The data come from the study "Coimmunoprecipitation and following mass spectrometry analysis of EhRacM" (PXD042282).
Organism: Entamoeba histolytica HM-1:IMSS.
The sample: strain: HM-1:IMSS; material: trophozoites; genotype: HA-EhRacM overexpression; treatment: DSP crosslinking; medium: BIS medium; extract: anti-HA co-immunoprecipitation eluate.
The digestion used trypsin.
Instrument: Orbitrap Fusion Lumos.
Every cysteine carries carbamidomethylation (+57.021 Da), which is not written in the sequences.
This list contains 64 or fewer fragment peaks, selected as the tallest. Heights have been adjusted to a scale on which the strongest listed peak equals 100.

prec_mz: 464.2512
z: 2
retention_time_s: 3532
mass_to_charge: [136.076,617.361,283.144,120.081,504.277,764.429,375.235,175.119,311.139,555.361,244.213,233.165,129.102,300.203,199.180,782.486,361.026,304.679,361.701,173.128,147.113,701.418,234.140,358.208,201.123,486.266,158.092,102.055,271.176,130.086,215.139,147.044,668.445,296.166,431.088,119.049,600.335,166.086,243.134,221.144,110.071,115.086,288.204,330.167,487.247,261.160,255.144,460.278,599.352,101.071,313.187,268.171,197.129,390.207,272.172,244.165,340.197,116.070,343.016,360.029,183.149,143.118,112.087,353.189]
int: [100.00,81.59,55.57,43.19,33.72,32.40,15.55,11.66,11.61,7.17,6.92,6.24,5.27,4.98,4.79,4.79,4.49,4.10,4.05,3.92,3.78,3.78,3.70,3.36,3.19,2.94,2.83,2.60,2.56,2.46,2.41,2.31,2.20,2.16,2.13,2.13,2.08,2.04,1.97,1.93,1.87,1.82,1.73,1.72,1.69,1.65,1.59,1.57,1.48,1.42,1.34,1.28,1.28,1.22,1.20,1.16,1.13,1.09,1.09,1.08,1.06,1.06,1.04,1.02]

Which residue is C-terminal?
R, that is, arginine.

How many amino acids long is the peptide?
A total of 7 residues.

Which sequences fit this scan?
- YFIESLR [near certain]

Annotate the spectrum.
102.055 E immonium; 112.087 R-17 immonium; 120.081 F immonium; 136.076 Y immonium; 158.092 y1-17; 173.128 internal SL-28; 175.119 y1; 201.123 internal SL; 215.139 internal IE-28; 233.165 internal FI-28; 243.134 internal IE; 261.160 internal FI; 271.176 y2-17; 283.144 a2; 288.204 y2; 311.139 b2; 330.167 internal IES; 358.208 y3-17; 375.235 y3; 486.266 y4-18; 487.247 y4-17; 504.277 y4; 599.352 y5-18; 600.335 y5-17; 617.361 y5; 764.429 y6

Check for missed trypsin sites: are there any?
No.

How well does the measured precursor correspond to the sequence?
The expected m/z is 464.2504, making the error +1.8 ppm.

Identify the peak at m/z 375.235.
The signal at m/z 375.235 corresponds to y3, namely the last 3 residues (SLR), charge 1+.